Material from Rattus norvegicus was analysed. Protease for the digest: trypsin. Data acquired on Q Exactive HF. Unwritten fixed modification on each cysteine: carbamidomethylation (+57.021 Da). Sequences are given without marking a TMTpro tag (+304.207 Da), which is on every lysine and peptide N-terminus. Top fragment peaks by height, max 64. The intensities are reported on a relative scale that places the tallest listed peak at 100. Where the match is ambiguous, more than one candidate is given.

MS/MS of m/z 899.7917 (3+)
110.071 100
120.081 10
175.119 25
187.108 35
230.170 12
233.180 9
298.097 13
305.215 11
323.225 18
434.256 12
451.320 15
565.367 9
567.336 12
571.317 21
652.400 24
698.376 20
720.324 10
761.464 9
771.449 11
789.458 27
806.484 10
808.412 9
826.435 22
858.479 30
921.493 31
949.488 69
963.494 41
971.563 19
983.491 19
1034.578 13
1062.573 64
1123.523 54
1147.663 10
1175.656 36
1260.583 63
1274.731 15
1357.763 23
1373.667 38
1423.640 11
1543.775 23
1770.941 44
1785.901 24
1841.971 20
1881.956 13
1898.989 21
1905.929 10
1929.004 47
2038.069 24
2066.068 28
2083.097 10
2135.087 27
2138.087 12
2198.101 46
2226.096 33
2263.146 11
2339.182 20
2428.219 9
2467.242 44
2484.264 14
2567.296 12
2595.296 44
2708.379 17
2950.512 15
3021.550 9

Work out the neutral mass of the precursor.
Using (m/z − 1.00728) × 3, the mass is 2696.353 Da.

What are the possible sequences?
  FLSHCLLVTLACHHPGDFTPA (0.99)

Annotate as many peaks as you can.
110.071: imm H, 120.081: imm F, 187.108: y2, 305.215: tag ion, 565.367: b2, 652.400: b3, 761.464: a4, 771.449: b4-18, 789.458: b4, 921.493: a5, 949.488: b5, 1034.578: a6, 1062.573: b6, 1147.663: a7, 1175.656: b7, 1274.731: b8, 1357.763: b9-18, 1423.640: y13, 2263.146: b17